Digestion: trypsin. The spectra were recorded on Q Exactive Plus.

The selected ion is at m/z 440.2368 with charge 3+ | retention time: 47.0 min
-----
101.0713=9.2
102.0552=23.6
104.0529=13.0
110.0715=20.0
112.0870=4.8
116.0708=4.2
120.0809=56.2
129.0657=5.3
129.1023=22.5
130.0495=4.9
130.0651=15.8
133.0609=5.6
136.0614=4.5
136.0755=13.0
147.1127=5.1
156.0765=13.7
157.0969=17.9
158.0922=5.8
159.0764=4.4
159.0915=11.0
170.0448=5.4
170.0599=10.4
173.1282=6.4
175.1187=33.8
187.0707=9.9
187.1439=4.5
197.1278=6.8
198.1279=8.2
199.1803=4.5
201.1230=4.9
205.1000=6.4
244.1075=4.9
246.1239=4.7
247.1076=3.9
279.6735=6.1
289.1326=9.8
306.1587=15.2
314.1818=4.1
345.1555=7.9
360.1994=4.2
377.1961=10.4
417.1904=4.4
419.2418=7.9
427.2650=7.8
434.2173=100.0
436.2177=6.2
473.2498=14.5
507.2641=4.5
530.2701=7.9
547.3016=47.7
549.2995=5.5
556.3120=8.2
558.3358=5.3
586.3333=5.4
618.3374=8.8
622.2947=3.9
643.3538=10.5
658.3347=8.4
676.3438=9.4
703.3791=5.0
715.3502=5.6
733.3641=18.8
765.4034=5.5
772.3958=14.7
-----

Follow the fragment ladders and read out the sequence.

The neutral mass is 1317.689 Da for the 3+ precursor at m/z 440.2368.

y ladder as read from the C-terminus, with water plus a proton (19.018) as the base:
y1 175.1187: +156.1009 = R
y2 306.1587: +131.0400 = M
y3 377.1961: +71.0374 = A
y4 434.2173: +57.0212 = G
y5 547.3016: +113.0843 = L/I
y6 676.3438: +129.0422 = E
y7 733.3641: +57.0203 = G
Mass difference, last y ion to MH+: 585.33 = an unread stretch

b fragments, read from the N-terminus, starting with one proton (1.007):
b(n) 473.2498: +472.2425 = an unread stretch
b(n) 586.3333: +113.0835 = L/I
b(n) 643.3538: +57.0205 = G
b(n) 772.3958: +129.0420 = E

These singly charged ions give only part of the sequence: [472.2425]LGELGAMR. Mass does not tell L from I, so L stands for either.

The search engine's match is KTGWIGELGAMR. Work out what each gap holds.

472.2425 = KTGW (calculated 472.243)
Peptide mass: 1317.686 Da (calculated).

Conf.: 0.99
Annotated peaks: [(101.0713, "GA-CO internal"), (102.0552, "imm(E)"), (104.0529, "imm(M)"), (112.0870, "imm(R-NH3)"), (129.0657, "GA internal"), (158.0922, "y(1)-NH3+"), (159.0764, "TG internal"), (159.0915, "imm(W)"), (175.1187, "y(1)+"), (187.0707, "GE internal"), (244.1075, "GW internal"), (289.1326, "y(2)-NH3+"), (306.1587, "y(2)+"), (345.1555, "TGW internal"), (377.1961, "y(3)+"), (417.1904, "y(4)-NH3+"), (434.2173, "y(4)+"), (473.2498, "b(4)+"), (530.2701, "y(5)-NH3+"), (547.3016, "y(5)+"), (558.3358, "a(5)+"), (586.3333, "b(5)+"), (643.3538, "b(6)+"), (658.3347, "y(6)-H2O+"), (676.3438, "y(6)+"), (715.3502, "y(7)-H2O+"), (733.3641, "y(7)+"), (772.3958, "b(7)+")]
Likely co-fragmented peptide: KGGAIEFAQLMR, 3+, precursor 440.91. Ions: b(4)+ 314.1818, y(3)+ 419.2418, b(5)+ 427.2650, b(6)+ 556.3120, y(5)+ 618.3374, b(7)+ 703.3791, y(6)+ 765.4034